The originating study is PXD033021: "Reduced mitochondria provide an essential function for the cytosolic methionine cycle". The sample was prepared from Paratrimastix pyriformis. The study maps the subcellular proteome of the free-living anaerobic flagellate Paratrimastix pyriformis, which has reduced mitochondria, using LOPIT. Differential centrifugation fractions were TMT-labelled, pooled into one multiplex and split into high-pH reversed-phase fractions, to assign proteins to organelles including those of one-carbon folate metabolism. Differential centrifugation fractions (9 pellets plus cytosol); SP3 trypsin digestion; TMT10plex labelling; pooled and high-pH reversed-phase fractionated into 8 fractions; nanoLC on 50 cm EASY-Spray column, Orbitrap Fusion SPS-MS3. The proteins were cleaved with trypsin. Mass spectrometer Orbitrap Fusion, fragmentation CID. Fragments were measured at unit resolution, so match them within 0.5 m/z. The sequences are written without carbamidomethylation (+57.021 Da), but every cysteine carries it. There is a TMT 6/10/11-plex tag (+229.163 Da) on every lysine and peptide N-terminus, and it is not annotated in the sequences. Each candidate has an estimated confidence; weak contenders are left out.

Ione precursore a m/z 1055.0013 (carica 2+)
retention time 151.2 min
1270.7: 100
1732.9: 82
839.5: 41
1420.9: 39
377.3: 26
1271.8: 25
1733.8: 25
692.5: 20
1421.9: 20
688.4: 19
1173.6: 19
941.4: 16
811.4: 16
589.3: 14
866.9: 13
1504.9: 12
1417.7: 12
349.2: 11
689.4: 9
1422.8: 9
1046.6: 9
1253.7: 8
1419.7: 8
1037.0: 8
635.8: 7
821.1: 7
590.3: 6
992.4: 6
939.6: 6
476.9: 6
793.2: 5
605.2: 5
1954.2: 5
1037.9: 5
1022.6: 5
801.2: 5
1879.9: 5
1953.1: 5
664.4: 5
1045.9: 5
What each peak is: [(1173.6, "y9"), (1270.7, "y10"), (635.8, "y10++"), (1417.7, "y11"), (1504.9, "y12"), (1732.9, "y14"), (866.9, "y14++"), (377.3, "b1"), (692.5, "b4"), (839.5, "b5"), (349.2, "a1"), (664.4, "a4"), (811.4, "a5"), (1271.8, "y10 M+1"), (1733.8, "y14 M+1")]
Assignment: FPMSFPPQFNYSMMR (firm, 99%)
PTMs: only the fixed ones; Molecular formula: C95[13C]4H142N21[15N]O23S3; Theoretical neutral mass: 2107.9885 Da; Error: -0.2 ppm; Share of listed intensity explained: 64%; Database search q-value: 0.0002; From protein: Polyadenylate-binding protein (PAPYR_3454, A0ABQ8UML7); Position in protein: 915-929; Organism: Paratrimastix pyriformis; Order not fixed by the main ion series: P2-M3, P7-R15